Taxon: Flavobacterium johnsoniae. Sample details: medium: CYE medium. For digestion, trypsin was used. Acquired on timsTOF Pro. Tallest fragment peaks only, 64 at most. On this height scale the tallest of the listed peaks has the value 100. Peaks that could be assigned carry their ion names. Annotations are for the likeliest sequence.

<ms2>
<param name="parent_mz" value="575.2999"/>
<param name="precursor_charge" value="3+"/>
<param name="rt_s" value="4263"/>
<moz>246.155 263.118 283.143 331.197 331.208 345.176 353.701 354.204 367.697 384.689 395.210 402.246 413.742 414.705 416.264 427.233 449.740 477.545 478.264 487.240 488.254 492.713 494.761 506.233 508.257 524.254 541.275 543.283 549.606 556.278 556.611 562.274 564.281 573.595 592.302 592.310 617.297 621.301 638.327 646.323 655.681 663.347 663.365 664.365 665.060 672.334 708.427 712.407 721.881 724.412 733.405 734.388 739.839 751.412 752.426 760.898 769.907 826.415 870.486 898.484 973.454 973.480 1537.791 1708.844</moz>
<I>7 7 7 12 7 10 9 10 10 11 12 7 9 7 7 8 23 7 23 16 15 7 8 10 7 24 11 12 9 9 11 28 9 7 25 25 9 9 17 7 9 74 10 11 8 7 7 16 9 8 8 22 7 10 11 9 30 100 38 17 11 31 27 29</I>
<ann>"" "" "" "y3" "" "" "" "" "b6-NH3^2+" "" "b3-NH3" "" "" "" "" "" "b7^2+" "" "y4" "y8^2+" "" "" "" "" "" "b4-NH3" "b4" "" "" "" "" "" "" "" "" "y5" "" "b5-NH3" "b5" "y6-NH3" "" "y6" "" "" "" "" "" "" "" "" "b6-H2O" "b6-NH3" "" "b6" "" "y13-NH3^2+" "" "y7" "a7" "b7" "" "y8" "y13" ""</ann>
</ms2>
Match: WPKEPLFYANFPSK (confidence 99%)
Precursor error: +0.5 ppm | Matched intensity: 54% | Source protein: Phytoene desaturase (SAMN05444388_10339, A0A1M5KE73) | Location: 342-355 | Species: Flavobacterium johnsoniae | Order not shown by the fragments: P2-E4, P12-K14